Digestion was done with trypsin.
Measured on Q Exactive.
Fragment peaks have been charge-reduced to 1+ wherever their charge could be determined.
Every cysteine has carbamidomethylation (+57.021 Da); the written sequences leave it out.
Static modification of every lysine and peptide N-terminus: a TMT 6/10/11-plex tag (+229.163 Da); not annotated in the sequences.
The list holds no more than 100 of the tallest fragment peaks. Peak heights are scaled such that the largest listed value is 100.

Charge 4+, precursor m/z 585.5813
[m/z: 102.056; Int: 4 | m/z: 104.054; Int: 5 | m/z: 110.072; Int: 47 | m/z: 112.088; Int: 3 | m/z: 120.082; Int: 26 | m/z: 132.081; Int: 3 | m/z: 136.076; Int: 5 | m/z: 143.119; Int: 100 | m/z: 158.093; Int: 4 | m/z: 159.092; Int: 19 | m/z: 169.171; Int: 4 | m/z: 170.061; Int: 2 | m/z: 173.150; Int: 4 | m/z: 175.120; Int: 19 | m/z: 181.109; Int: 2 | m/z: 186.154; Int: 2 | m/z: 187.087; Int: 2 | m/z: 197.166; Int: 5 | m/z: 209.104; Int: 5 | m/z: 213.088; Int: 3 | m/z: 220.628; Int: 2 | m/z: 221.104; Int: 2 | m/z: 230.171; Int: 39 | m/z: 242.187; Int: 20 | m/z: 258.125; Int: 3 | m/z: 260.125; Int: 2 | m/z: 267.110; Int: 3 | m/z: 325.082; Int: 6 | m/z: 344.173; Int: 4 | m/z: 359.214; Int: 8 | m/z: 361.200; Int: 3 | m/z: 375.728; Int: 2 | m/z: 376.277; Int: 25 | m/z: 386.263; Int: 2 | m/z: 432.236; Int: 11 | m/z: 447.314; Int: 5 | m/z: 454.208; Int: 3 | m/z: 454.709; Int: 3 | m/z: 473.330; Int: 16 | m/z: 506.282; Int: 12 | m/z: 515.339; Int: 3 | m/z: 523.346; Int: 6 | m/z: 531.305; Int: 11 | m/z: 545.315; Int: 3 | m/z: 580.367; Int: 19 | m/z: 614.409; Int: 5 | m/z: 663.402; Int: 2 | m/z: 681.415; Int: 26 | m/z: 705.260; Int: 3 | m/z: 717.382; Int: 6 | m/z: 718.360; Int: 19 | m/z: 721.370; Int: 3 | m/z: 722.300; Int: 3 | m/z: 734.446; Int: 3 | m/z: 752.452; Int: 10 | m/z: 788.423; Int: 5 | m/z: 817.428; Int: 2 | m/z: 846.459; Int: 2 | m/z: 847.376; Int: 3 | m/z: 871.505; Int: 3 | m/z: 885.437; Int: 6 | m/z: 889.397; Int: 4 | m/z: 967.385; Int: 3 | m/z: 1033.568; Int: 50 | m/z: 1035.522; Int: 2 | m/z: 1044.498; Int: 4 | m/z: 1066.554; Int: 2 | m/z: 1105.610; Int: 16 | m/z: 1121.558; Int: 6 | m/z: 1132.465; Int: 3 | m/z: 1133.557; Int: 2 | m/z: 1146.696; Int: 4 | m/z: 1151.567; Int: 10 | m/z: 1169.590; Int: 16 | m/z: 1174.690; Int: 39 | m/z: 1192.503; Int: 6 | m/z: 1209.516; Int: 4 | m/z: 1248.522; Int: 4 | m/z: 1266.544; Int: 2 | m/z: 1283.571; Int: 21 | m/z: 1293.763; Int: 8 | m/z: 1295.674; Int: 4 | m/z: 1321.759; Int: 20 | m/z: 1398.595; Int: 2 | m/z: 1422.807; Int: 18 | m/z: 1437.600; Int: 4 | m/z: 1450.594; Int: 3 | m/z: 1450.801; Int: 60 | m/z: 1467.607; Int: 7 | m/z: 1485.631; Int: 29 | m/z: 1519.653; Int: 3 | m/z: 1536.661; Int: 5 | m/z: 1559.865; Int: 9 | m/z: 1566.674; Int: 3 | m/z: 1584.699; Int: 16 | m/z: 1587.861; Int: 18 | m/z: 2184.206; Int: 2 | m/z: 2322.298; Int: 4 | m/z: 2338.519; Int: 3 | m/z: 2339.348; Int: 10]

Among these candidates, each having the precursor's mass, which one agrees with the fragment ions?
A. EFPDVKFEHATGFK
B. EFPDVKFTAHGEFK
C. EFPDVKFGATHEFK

A - EFPDVKFEHATGFK. Matched b and y ions stand at 13 for A, 10 for B and 8 for C.

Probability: 99%
Ions assigned:
Imm-E	102.056
Imm-H	110.072
Imm-F	120.082
whole tag	230.171
b1	359.214
y1	376.277
b2	506.282
y2	523.346
y3	580.367
y4-H2O	663.402
y4	681.415
b4	718.360
y5-H2O	734.446
y5	752.452
b5	817.428
y6-H2O	871.505
a6	1146.696
b6	1174.690
a7	1293.763
b7	1321.759
a8	1422.807
b8	1450.801
a9	1559.865
b9	1587.861